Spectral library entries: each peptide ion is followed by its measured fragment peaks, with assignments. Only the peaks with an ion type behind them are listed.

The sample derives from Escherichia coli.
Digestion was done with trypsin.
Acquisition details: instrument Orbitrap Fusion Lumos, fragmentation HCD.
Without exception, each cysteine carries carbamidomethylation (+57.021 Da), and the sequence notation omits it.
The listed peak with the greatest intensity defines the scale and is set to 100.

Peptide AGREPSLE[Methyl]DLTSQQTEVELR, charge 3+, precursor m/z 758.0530
175.119;28 [y1]
288.204;28 [y2]
417.247;42 [y3]
427.724;14 [b8++]
485.238;75 [b9++]
516.316;29 [y4]
541.779;27 [b10++]
545.282;22 [y9++]
583.299;20 [b11-H2O++]
592.303;57 [b11++]
626.813;22 [b12-H2O++]
645.359;45 [y5]
690.844;16 [b13-H2O++]
699.848;17 [b13++]
711.381;21 [b7]
746.408;100 [y6]
752.051;62 [precursor-H2O+++]
754.873;16 [b14-H2O++]
763.879;34 [b14++]
854.442;26 [b8]
856.456;15 [y7-H2O]
874.465;57 [y7]
928.458;17 [b17++]
969.469;90 [b9]
985.504;17 [y8-NH3]
992.978;13 [b18++]
1002.524;46 [y8]
1064.027;17 [y18-NH3++]
1082.552;34 [b10]
1089.557;88 [y9]
1183.598;24 [b11]
1184.602;29 [b11 13C]
1190.605;43 [y10]
ID confidence: probable, 85%